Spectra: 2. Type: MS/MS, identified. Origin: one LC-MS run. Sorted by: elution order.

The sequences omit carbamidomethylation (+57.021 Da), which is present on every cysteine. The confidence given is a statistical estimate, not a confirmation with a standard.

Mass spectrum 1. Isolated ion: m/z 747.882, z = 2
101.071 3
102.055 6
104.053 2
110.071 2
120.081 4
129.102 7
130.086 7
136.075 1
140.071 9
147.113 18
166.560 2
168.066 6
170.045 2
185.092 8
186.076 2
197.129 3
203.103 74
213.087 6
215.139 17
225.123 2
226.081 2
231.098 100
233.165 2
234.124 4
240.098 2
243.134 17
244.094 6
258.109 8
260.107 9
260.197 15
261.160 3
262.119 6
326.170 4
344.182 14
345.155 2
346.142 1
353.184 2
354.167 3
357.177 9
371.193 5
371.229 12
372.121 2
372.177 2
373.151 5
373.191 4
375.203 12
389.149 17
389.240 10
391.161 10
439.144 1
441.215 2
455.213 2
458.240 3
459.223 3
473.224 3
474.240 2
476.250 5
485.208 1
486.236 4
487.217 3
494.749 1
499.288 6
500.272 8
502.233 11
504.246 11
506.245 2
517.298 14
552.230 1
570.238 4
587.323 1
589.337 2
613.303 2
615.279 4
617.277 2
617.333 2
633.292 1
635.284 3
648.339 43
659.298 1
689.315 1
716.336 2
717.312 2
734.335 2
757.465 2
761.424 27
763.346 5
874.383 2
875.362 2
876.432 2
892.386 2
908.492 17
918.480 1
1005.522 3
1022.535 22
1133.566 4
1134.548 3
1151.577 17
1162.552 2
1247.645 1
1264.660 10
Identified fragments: Q immonium (101.071), E immonium (102.055), M immonium (104.053), F immonium (120.081), y1-18 (129.102), y1-17 (130.086), y1 (147.113), a2 (203.103), b2-18 (213.087), int(EL-28) (215.139), int(EL-18) (225.123), int(EN-18) (226.081), b2 (231.098), int(FI-28) (233.165), int(NF-28) (234.124), int(EL) (243.134), int(EN) (244.094), int(QQ[Deamidated]) (258.109), int(MQ) (260.107), y2 (260.197), int(FI) (261.160), int(NF) (262.119), b3-18 (326.170), b3 (344.182), int(ELE-18) (354.167), int(LEN) (357.177), int(QQ[Deamidated]I) (371.193), y3-18 (371.229), int(ELE) (372.177), int(ENF-18) (373.151), int(IMQ) (373.191), int(NFI) (375.203), int(MQQ[Deamidated]) (389.149), y3 (389.240), int(ENF) (391.161), b4-18 (455.213), b4 (473.224), y4-18 (499.288), y4-17 (500.272), int(IMQQ[Deamidated]) (502.233), int(LENF) (504.246), int(NFIM) (506.245), y4 (517.298), b5-17 (570.238), y5 (648.339), b6-17 (717.312), b6 (734.335), y6 (761.424), y7 (908.492), y8 (1022.535), y9-18 (1133.566), y9-17 (1134.548), y9 (1151.577), y10-17 (1247.645), y10 (1264.660)
Best hit: TELENFIMQQ[Deamidated]IK
P(correct): 98%
Modifications: deamidation on Q10 | Elemental formula: C66H107N15O22S | Calculated mass: 1493.7436 Da | Explained intensity: 85% | Bonds covered: 10 of 11 | Residues the ladder does not order: T1-E2

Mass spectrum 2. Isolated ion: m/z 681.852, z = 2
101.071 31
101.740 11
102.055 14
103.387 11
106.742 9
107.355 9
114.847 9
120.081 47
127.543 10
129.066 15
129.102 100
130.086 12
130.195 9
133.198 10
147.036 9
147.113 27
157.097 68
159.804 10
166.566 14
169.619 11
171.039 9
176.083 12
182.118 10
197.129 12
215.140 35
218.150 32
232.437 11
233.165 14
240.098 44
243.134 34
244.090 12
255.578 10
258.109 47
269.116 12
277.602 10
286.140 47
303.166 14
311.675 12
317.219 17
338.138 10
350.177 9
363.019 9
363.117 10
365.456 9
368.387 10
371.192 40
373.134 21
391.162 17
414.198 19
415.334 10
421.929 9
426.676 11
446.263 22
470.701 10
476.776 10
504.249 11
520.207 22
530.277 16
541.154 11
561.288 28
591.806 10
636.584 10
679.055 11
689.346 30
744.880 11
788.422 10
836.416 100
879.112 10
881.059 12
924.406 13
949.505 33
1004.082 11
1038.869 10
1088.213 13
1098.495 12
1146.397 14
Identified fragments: Q immonium (101.071), E immonium (102.055), F immonium (120.081), a1 (129.102), y1-17 (130.086), y1 (147.113), b1 (157.097), y2 (218.150), int(EQ-18) (240.098), int(EQ) (258.109), b2 (286.140), y3 (317.219), int(EQL) (371.192), int(QDE) (373.134), int(FQD) (391.162), b3 (414.198), y4 (446.263), int(LFQD) (504.249), int(FQDE) (520.207), y9-18^2+ (530.277), y5 (561.288), y6 (689.346), y7 (836.416), y8 (949.505)
Best hit: [Carbamyl]-LEQLFQDEVAK
P(correct): 99%
Modifications: carbamylation on the N-terminus | Elemental formula: C60H95N15O21 | Calculated mass: 1361.6827 Da | Explained intensity: 58% | Bonds covered: 10 of 10 | Residues the ladder does not order: none

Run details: Biological source: Homo sapiens. Recorded for this sample: clinical group: histologically normal; time: adult; material: kidney; extract: basic reversed-phase peptide fractionation; method: basic reversed-phase fractionation, LTQ Orbitrap Velos; fraction: 12. Protease used: trypsin. The spectra were recorded with HCD fragmentation.